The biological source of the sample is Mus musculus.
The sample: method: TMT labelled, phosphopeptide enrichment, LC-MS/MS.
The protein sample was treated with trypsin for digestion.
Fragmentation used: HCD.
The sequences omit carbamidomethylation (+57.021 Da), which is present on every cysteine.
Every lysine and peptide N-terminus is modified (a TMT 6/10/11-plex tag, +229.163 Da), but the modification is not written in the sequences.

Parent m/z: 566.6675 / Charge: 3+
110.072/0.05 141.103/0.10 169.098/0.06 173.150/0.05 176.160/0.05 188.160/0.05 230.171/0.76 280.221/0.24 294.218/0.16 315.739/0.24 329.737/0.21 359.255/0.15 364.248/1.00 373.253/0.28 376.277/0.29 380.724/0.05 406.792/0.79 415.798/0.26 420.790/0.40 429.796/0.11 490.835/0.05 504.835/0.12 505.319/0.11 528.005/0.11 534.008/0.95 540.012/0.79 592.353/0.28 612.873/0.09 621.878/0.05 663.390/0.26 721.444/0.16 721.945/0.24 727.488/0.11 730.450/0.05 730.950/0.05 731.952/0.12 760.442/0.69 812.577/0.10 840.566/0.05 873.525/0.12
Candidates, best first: {"KAS[Phospho]LPASEK": 0.99}
PTMs: phosphorylation on S3; Elemental formula: C64[13C]12H132N14[15N]3O23P; Calculated monoisotopic mass: 1696.9733 Da; Mass error: +4.3 ppm; Intensity explained: 59%; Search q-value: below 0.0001; Protein's organism: Mus musculus; Neutral mass: 1696.981 Da; Residues the ladder does not order: none
Annotation: 376.277 = y_1, 505.319 = y_2, 592.353 = y_3, 663.390 = y_4, 760.442 = y_5, 380.724 = y_5 2+, 873.525 = y_6, 294.218 = b_1 2+, 329.737 = b_2 2+, 727.488 = b_3-H3PO4, 364.248 = b_3-H3PO4 2+, 840.566 = b_4-H3PO4, 420.790 = b_4-H3PO4 2+, 504.835 = b_6-H3PO4 2+, 612.873 = b_8-H3PO4 2+, 534.008 = precursor-H3PO4 3+, 141.103 = int. PA-CO, 169.098 = int. PA, 230.171 = whole tag